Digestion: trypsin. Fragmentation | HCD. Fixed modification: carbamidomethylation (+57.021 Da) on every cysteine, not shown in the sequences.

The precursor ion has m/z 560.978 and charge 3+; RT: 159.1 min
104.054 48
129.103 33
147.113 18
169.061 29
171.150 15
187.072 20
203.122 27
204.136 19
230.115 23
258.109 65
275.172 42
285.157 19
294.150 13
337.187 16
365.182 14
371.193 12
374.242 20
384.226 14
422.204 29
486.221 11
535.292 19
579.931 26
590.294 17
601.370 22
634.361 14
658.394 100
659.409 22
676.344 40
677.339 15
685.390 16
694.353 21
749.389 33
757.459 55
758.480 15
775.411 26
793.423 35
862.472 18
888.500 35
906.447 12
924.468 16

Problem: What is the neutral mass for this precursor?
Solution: Subtract 1.00728 from the m/z and multiply the result by 3: 1679.912 Da.

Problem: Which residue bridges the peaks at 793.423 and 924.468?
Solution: Observed difference: 131.045. Matching residue: methionine (M). Residue mass: 131.040.

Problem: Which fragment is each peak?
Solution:
m/z 147.113: y1 +K
m/z 204.136: y2 +G
m/z 275.172: y3 +A
m/z 374.242: y4 +V
m/z 601.370: y6 +NL
m/z 658.394: y7 +G
m/z 757.459: y8 +V
m/z 888.500: y9 +M
m/z 694.353: b8
m/z 793.423: b9 +V
m/z 924.468: b10 +M
m/z 129.103: y1-H2O
m/z 365.182: b4-NH3
m/z 422.204: b5-NH3
m/z 590.294: b7-NH3
m/z 676.344: b8-H2O
m/z 775.411: b9-H2O
m/z 906.447: b10-H2O
m/z 285.157: int(GNL)
m/z 384.226: int(VGNL)
m/z 104.054: imm(M)

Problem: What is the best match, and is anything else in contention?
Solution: QPGVGPASVMVGNLVAGK
Certainty: very high, 99%

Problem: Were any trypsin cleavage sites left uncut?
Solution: Missed sites: 0.